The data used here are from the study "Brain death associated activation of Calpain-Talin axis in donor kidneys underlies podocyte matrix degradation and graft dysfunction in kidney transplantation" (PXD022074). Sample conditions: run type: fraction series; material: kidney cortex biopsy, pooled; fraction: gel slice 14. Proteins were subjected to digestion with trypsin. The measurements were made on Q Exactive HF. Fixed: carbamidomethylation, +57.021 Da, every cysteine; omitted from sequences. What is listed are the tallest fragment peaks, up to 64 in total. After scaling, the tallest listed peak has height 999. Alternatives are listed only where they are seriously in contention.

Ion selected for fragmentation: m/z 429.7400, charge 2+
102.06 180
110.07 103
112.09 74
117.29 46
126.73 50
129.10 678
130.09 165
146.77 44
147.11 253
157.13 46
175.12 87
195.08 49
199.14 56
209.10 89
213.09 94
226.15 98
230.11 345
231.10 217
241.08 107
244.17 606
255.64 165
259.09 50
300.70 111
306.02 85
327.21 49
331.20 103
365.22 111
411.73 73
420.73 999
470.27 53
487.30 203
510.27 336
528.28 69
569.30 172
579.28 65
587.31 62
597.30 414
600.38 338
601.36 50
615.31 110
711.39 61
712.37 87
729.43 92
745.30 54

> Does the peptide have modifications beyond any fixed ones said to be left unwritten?
No, none.

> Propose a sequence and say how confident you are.
EELRSPK
Chance of being right: 0.99
Other possibilities: none found

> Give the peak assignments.
- a1, 102.06
- Imm-R-NH3, 112.09
- y1-H2O, 129.10
- y1-NH3, 130.09
- y1, 147.11
- y2-H2O, 226.15
- a2, 231.10
- b2-H2O, 241.08
- y2, 244.17
- b4-H2O++, 255.64
- b2, 259.09
- y5++, 300.70
- y3, 331.20
- y6++, 365.22
- parent-H2O++, 420.73
- y4-NH3, 470.27
- y4, 487.30
- b4-H2O, 510.27
- b4, 528.28
- a5, 587.31
- b5-H2O, 597.30
- y5, 600.38
- b5, 615.31
- b6, 712.37
- y6, 729.43

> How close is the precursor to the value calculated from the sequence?
Calculation gives m/z 429.7376, hence an error of +5.5 ppm.